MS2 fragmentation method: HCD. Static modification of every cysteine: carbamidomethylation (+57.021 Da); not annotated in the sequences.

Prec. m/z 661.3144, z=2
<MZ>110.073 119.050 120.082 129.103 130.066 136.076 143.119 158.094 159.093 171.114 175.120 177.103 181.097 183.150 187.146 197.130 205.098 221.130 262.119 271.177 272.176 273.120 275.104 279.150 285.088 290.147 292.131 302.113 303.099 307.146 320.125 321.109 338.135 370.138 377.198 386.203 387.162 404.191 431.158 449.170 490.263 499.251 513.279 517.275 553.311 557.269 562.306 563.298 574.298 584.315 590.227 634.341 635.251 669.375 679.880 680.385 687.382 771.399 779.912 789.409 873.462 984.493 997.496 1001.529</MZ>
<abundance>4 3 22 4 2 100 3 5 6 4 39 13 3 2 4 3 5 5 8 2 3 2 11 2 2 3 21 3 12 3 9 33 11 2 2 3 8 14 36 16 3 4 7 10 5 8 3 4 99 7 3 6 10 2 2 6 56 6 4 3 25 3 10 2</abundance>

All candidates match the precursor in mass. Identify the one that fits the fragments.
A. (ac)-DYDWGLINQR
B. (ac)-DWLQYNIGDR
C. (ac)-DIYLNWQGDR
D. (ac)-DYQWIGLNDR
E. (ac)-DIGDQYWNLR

D ((ac)-DYQWIGLNDR). How many b and y ions does each candidate match? 3 for A, 3 for B, 2 for C, 11 for D and 1 for E.

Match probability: 0.99
What each peak is:
mz,ion
136.076,Imm-Y
574.298,y5+
687.382,y6+
175.120,y1+
431.158,b3-H2O+
321.109,b2+
873.462,y7+
292.131,internal YQ
449.170,b3+
404.191,y3+
303.099,b2-H2O+
517.275,y4+
635.251,b4+
557.269,y5-NH3+
387.162,y3-NH3+
159.093,Imm-W
158.094,y1-NH3+
171.114,internal IG
290.147,y2+
143.119,internal IG-CO
984.493,y8-NH3+
669.375,y6-H2O+
273.120,y2-NH3+
1001.529,y8+